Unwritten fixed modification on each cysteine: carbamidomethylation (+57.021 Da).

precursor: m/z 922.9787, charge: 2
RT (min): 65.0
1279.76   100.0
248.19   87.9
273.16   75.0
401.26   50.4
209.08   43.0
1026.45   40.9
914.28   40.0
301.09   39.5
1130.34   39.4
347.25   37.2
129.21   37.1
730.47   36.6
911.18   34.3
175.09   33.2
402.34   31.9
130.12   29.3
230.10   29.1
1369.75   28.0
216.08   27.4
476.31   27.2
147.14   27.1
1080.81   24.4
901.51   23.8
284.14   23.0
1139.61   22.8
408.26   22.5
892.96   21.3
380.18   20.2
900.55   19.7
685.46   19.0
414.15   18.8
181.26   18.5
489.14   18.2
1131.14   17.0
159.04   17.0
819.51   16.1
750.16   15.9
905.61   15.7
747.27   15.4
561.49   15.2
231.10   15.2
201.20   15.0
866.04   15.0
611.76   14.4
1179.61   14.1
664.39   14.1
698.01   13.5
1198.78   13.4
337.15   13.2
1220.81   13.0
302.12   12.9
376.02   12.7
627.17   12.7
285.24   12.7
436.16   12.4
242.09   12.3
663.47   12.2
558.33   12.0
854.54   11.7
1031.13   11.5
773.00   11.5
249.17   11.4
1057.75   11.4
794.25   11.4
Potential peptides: {"NWLGLNRGDLTEEVTK": "confident, 99%"}
PTMs: none; Elemental formula: C80H129N23O27; Theoretical neutral mass: 1843.9428 Da; Matched intensity: 38%; Bond coverage: 10 of 15; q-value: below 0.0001; Protein match: Malate synthase G (glcB, I7FMS9); Location: 292-307; Residues the ladder does not order: G4-R7, G8-D9, T11-E12
What each peak is:
129.21,y1-H2O
147.14,y1
159.04,immonium W
248.19,y2
273.16,a2
284.14,b2-NH3
301.09,b2
347.25,y3
414.15,b3
476.31,y4
685.46,b12^2
773.00,y14^2
819.51,y7
854.54,b7
866.04,y15^2
914.28,precursor-H2O^2
1026.45,b9
1139.61,b10
1369.75,b12

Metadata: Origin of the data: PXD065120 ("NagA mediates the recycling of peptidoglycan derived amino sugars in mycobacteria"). Sample origin: Mycolicibacterium smegmatis. The sample: material: whole cells; medium: Middlebrook 7H9; time: mid-exponential phase (OD600 0.8); genotype: wild type. For digestion, trypsin was used. The instrument was Orbitrap Fusion. The fragment scans are low resolution (about ±0.5 m/z).